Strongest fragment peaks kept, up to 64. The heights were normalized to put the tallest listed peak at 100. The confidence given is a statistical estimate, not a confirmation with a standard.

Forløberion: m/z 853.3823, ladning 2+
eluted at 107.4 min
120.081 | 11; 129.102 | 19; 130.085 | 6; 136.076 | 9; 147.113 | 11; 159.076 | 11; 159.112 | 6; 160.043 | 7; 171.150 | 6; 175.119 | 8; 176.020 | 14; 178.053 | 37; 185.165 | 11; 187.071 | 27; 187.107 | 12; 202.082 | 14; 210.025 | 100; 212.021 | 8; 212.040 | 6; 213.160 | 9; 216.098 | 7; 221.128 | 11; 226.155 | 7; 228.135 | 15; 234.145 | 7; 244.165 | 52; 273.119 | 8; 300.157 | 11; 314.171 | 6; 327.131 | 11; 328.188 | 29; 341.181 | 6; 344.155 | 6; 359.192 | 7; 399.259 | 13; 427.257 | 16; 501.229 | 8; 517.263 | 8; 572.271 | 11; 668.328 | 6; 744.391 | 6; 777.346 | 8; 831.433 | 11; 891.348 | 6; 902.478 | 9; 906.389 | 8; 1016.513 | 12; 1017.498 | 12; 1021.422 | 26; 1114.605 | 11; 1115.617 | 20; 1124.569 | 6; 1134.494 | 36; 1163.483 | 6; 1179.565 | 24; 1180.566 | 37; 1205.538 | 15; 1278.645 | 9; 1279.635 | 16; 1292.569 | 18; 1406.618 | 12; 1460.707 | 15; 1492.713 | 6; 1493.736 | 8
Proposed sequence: DALNSAIDEEMSADPK (prob. 99%)
Modified residues: none
Precursor error: -0.7 ppm
Matched intensity: 35%
Peak assignments:
| m/z | ion |
|---|---|
| 129.10 | y1-H2O |
| 130.09 | y1-NH3 |
| 147.11 | y1 |
| 159.08 | a2 |
| 187.07 | b2 |
| 226.16 | y2-H2O |
| 244.17 | y2 |
| 273.12 | int(NSA) |
| 300.16 | b3 |
| 341.18 | y3-H2O |
| 359.19 | y3 |
| 501.23 | b5 |
| 517.26 | y5 |
| 572.27 | b6 |
| 668.33 | b7-NH3 |
| 777.35 | y7 |
| 906.39 | y8 |
| 1021.42 | y9 |
| 1134.49 | y10 |
| 1205.54 | y11 |
| 1292.57 | y12 |
| 1406.62 | y13 |

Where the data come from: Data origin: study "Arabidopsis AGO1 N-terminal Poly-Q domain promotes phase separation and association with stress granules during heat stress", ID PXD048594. The sample was prepared from Arabidopsis thaliana. Conditions of this sample: material: seedlings, GFP immunoprecipitate. Enzyme used for proteolysis: trypsin. The instrument in this experiment was Q Exactive Plus.